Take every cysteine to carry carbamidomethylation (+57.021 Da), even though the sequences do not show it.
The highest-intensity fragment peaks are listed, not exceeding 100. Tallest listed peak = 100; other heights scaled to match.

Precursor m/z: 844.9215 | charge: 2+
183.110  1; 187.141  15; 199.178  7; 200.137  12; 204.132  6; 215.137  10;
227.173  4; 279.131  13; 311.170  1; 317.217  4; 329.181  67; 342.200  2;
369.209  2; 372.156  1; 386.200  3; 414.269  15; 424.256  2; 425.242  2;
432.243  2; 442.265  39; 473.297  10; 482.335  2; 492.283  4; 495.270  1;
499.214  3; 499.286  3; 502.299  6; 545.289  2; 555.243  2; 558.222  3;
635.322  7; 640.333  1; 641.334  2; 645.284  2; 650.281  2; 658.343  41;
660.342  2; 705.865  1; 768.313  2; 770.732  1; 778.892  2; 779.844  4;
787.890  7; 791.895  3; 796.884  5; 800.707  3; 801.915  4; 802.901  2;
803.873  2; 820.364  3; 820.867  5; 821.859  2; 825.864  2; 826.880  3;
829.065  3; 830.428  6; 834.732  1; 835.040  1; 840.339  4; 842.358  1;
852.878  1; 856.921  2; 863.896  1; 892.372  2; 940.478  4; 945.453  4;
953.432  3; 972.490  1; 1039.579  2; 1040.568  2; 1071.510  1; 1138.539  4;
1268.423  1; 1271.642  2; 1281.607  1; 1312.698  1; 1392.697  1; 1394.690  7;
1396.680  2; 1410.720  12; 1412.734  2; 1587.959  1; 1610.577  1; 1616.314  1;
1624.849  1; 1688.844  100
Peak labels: none
Possible sequences: no confident match
Neutral mass: 1687.828 Da

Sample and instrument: The sample was taken from Cuniculiplasma divulgatum. Cells bead-beaten in ammonium bicarbonate with protease inhibitors; RapiGest denaturation, DTT/iodoacetamide, overnight trypsin digestion; glycophosphorylase B standard spiked; nanoACQUITY UPLC with SYNAPT G2-Si label-free quantification. Sample details: strain: S5 (JCM 30642T); material: cells; medium: modified DSMZ medium 88. The protein sample was treated with trypsin for digestion.